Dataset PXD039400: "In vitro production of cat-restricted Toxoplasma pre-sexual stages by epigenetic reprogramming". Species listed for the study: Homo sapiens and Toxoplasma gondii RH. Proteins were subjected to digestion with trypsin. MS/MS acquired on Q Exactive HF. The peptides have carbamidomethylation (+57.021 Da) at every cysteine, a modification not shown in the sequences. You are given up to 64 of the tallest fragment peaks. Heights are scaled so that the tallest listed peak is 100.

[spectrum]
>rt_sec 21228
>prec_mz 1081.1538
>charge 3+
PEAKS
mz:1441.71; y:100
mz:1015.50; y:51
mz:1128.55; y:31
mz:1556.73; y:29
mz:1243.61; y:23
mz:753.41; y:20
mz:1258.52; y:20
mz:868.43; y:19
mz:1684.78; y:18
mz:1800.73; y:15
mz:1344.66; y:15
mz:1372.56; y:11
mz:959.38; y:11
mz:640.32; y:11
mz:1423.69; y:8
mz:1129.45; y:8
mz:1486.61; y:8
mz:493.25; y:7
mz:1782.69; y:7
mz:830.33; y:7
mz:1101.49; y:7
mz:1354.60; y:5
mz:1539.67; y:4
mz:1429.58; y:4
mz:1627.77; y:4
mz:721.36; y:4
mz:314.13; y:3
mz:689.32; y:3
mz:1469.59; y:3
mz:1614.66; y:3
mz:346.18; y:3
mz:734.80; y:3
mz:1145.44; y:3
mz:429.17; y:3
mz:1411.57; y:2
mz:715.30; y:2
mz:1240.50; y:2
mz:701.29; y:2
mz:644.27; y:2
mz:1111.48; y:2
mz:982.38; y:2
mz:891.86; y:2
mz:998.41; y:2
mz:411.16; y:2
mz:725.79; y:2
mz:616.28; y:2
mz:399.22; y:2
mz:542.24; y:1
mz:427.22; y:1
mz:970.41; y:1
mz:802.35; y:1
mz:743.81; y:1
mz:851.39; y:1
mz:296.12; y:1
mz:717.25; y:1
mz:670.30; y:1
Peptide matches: {"IYDDHGEEGLENGGAGADPTDIFDLFFGGGR": "99%"}
Mods: none; Calculated monoisotopic mass: 3240.4272 Da; Precursor mass error: +3.8 ppm; Share of listed intensity explained: 84%; Bond coverage: 20 of 30; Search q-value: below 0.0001; Order taken from the database: I1-H5, G9-E11, D21-I22, G28-R31
Peak labels:
y4 346.18
y5 493.25
y6 640.32
y7 753.41
y8 868.43
y9 1015.50
y11 1243.61
y12 1344.66
y13 1441.71
y13(2+) 721.36
y14 1556.73
y15 1627.77
y16 1684.78
b5 644.27
b6 701.29
b7 830.33
b8 959.38
b11 1258.52
b12 1372.56
b13 1429.58
b13(2+) 715.30
b14 1486.61
b14(2+) 743.81
b16 1614.66
b18 1800.73
y13-H2O 1423.69
b10-H2O 1111.48
b11-H2O 1240.50
b13-H2O 1411.57
b14-NH3 1469.59
b14-H2O(2+) 734.80
b18-H2O(2+) 891.86
a5 616.28
internal DPT-H2O 296.12
internal DPT 314.13
internal PTDI 427.22
internal DPTD 429.17
internal PTDIFD 689.32